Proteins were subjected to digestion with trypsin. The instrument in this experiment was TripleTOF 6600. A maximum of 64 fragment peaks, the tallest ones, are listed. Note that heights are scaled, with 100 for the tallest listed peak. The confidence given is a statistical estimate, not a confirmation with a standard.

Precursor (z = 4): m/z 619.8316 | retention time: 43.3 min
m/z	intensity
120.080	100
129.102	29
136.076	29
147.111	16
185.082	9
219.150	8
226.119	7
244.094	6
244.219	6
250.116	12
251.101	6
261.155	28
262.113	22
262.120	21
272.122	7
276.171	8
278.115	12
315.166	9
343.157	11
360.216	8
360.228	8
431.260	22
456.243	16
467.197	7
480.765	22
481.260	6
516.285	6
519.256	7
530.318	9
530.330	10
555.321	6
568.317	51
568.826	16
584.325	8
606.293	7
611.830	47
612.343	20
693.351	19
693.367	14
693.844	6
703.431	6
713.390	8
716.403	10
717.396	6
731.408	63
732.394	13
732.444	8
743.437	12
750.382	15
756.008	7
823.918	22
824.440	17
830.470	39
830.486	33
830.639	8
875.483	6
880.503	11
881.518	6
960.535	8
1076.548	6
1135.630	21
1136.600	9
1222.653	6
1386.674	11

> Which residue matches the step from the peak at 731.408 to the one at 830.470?
The separation is 99.062, consistent with valine (V) at residue mass 99.068.

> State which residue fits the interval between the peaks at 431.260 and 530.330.
Between the peaks lies a gap of 99.070, matching valine (V), for which the residue mass is 99.068.

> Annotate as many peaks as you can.
120.08 imm F; 129.10 y1-18; 136.08 imm Y; 147.11 y1; 244.09 int. AGD; 250.12 int. NY-28; 251.10 int. YS; 261.16 y2; 262.12 int. FN; 272.12 int. GDV; 276.17 b2; 278.12 int. NY; 343.16 int. AGDV; 360.23 y3; 431.26 y4; 480.77 b9-17(2+); 481.26 b9-17(2+) isotope; 519.26 b5; 530.33 y5; 568.32 y11(2+); 568.83 y11(2+) isotope; 606.29 int. PSAHNV; 611.83 y12(2+); 693.37 y13(2+); 713.39 b7-18; 731.41 b7; 743.44 y7; 750.38 y14(2+); 823.92 y15(2+); 830.47 b8; 880.50 y8; 881.52 y8 isotope; 1135.63 y11; 1222.65 y12

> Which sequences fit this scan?
1. FKAGDVLVFNYSPSAHNVVAVNK, very strong

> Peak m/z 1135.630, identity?
m/z 1135.630 is labelled y11, which refers to the last 11 residues (PSAHNVVAVNK), charge 1+.